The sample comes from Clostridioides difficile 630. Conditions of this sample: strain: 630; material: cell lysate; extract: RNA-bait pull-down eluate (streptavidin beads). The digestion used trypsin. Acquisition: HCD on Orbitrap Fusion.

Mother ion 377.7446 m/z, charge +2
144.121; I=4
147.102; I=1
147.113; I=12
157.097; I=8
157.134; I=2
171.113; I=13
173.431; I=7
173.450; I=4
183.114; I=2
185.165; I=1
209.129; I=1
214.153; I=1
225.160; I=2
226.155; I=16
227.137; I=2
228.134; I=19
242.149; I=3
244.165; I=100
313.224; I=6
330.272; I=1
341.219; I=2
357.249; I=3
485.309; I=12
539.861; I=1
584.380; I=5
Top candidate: GLVGAIPK - high
Modifications: none | Theoretical neutral mass: 753.4749 Da | Precursor error: -0.3 ppm | Matched intensity: 85% | Source protein: ABC-type transport system,nitrate/sulfonate/taurine extracellular solute-binding protein (CD630_23650, Q185N5) | Position in protein: 98-105 | Protein's organism: Clostridioides difficile | Order not shown by the fragments: G1-L2, G4-A5
Interpreted peaks: 244.17 y(2); 228.13 int. VGA; 226.16 y(2)-H2O; 171.11 b(2); 147.11 y(1); 485.31 y(5); 157.10 int. VG; 584.38 y(6); 357.25 y(3); 242.15 int. GAI; 341.22 int. LVGA; 227.14 y(2)-NH3